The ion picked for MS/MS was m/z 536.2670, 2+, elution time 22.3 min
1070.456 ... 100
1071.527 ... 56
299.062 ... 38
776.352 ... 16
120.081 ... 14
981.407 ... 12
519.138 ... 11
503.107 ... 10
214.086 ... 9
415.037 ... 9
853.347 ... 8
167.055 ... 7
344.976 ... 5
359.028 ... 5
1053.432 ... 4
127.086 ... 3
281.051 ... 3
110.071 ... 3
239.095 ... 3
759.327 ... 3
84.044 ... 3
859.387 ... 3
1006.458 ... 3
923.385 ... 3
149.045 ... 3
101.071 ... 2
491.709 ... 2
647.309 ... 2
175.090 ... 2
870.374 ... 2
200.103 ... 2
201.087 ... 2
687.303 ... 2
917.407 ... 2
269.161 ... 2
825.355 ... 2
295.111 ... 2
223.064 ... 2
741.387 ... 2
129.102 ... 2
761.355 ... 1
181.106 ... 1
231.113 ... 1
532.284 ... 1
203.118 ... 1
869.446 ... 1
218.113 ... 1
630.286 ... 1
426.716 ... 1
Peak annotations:
269.16	y2
741.39	y6
869.45	y7
426.72	y7-NH3++
175.09	a2
1071.53	precursor
84.04	imm Q-NH3
101.07	imm Q
110.07	imm H
Peptide: AMQDKTQHL [high, 90%]
Modifications: none | Calculated monoisotopic mass: 1070.5179 Da | Precursor error: +1.5 ppm | Taxon: Homo sapiens | Stretches of unproven order: A1-M2, D4-Q7, H8-L9
Another precursor seems to contribute: FM[Oxidation]EDRSAQA/2 at m/z 535.73, with y2 218.11, b2 295.11, y5 532.28, y6 647.31, y7 776.35, b7 853.35, y8 923.39, b8 981.41

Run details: The sample was prepared from Homo sapiens. Recorded for this sample: run type: fraction series; strain: SK-N-MC expressing HLA-A*02:01; material: cells; health: Ewing sarcoma; treatment: untreated; extract: HLA class I peptides (bb7.2 immunoprecipitation); fraction: 10. No digest: the peptides were measured without adding a protease. Spectra from Orbitrap Fusion.